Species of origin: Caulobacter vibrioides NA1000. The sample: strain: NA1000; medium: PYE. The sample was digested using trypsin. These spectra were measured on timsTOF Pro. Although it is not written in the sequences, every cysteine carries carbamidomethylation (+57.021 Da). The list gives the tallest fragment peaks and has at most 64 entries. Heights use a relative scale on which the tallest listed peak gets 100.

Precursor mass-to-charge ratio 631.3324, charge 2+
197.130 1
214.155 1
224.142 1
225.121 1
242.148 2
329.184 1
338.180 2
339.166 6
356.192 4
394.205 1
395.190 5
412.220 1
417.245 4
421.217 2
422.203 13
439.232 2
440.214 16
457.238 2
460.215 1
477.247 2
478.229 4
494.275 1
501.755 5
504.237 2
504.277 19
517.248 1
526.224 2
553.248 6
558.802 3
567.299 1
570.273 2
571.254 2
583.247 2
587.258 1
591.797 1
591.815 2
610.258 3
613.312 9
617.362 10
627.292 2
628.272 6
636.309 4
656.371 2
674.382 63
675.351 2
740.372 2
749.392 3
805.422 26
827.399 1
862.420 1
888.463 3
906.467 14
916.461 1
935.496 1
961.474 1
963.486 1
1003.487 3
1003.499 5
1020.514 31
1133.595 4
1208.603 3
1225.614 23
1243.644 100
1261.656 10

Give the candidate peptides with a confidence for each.
QLNTMGLSLER 99%

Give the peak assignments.
y6 674.382, y9 1020.514, y7 805.422, y4 504.277, b4-NH3 440.214, y8 906.467, precursor 1261.656, y5 617.362, b6-NH3 628.272, b3-NH3 339.166, y9-H2O++ 501.755, y10 1133.595, b3 356.192, y3 417.245, y9-NH3 1003.487, y8-H2O 888.463, b4-H2O 439.232, b7-H2O 740.372, b4 457.238, b2 242.148, b6-H2O 627.292, y6-H2O 656.371, b3-H2O 338.180, b5-NH3 571.254, b5-H2O 570.273, y7-H2O++ 394.205, y6-NH3++ 329.184, a2 214.155, y10++ 567.299, b2-H2O 224.142, b2-NH3 225.121, b8-H2O 827.399

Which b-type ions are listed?
b2, b3 and b4.

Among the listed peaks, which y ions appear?
y3, y4, y5, y6, y7, y8, y9 and y10.

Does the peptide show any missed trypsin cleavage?
Missed sites: 0.